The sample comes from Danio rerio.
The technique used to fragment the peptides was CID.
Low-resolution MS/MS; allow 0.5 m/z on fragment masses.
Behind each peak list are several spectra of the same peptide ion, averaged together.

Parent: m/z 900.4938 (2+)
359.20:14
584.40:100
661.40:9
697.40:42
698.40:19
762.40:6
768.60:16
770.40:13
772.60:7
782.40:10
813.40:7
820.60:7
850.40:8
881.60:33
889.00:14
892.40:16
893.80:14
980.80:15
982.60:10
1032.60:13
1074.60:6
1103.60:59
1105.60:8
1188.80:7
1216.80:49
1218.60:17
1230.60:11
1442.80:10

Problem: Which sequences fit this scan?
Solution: FIHTASYVLALPQPSR
Reliability: 99%
Close rivals: none found

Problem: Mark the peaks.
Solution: 584.40 (y_5), 1103.60 (b_10), 1216.80 (b_11), 697.40 (y_6), 881.60 (y_8), 698.40 (y_6 M+1), 892.40 (prec-NH3(2+)), 768.60 (y_7), 980.80 (y_9), 359.20 (y_3), 1032.60 (b_9), 770.40 (y_14(2+) or b_14(2+)), 1230.60 (y_11), 820.60 (b_7), 1188.80 (a_11), 813.40 (b_15(2+))

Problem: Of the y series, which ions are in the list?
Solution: y3, y5, y6, y7, y8, y9 and y11.

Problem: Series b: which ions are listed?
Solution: b7, b9, b10, b11 and b15.